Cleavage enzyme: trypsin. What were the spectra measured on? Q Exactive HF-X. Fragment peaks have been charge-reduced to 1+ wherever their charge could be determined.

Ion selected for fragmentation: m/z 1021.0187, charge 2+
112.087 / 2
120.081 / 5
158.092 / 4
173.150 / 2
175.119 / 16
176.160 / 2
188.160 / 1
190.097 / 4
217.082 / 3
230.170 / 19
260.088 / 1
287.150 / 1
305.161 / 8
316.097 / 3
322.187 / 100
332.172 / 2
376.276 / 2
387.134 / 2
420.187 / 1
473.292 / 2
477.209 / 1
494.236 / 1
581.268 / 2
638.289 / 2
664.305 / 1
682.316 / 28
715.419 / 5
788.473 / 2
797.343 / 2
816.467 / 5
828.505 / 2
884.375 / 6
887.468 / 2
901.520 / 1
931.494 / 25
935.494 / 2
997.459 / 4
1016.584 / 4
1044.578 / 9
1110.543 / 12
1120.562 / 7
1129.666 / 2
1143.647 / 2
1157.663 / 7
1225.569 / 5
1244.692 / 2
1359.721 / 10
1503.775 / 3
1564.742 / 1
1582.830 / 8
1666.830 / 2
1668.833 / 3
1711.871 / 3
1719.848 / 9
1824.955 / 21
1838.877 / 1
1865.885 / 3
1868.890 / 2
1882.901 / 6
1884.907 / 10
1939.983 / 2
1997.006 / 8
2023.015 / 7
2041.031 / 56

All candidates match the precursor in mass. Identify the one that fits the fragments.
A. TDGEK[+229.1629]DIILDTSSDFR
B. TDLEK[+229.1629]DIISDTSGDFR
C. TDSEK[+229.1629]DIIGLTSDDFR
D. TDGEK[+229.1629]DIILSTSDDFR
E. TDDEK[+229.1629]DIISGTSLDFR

The answer is B. The b and y ions that match come to 6 for A, 22 for B, 6 for C, 6 for D and 6 for E.

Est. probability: 0.99
Assigned peaks:
112.087: Imm-R-NH3
120.081: Imm-F
158.092: y1-NH3
175.119: y1
217.082: b2
230.170: intact tag
260.088: internal-SGD
305.161: y2-NH3
322.187: y2
420.187: y3-NH3
473.292: internal-K[+229.1629]D
477.209: y4-NH3
494.236: y4
581.268: y5
664.305: y6-H2O
682.316: y6
715.419: internal-DLEK[+229.1629]
788.473: a5
797.343: y7
816.467: b5
884.375: y8
931.494: b6
997.459: y9
1016.584: a7
1044.578: b7
1110.543: y10
1129.666: a8
1157.663: b8
1225.569: y11
1244.692: b9
1359.721: b10
1582.830: y12
1711.871: y13
1719.848: b14
1824.955: y14
1939.983: y15
2041.031: prec